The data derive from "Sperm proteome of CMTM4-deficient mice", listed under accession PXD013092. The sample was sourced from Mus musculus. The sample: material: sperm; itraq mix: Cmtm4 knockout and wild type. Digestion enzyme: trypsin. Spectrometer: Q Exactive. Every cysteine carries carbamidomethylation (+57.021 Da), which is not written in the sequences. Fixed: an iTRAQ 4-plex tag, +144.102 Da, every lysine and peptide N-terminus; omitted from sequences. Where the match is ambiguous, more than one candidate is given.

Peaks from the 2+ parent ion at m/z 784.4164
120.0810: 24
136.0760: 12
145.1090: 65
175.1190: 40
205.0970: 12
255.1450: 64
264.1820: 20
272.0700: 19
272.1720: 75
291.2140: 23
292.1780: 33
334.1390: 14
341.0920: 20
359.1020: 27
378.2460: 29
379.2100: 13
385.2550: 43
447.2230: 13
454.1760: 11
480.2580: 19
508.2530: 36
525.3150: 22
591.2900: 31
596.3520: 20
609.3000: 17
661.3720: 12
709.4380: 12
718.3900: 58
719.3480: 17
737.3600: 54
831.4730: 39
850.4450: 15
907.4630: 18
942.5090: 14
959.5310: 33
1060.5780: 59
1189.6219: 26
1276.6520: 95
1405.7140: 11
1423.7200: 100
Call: FSETQIGFEIPR
Chance of being right: 99%
Close rivals: none in contention
Mods: only the fixed ones
Theoretical neutral mass: 1566.8164 Da
Error: +1.2 ppm
Intensity explained: 76%
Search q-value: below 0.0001
Peak annotations:
- Imm-F, 120.0810
- tag ion, 145.1090
- y1, 175.1190
- internal GF, 205.0970
- y2-17, 255.1450
- a1, 264.1820
- y2, 272.1720
- b1, 292.1780
- internal GFE, 334.1390
- b2, 379.2100
- y3, 385.2550
- internal IGFE, 447.2230
- a3, 480.2580
- b3, 508.2530
- b4-18, 591.2900
- b4, 609.3000
- y5, 661.3720
- y6, 718.3900
- b5-18, 719.3480
- b5, 737.3600
- y7, 831.4730
- b6, 850.4450
- b7, 907.4630
- y8-17, 942.5090
- y8, 959.5310
- y9, 1060.5780
- y10, 1189.6219
- y11, 1276.6520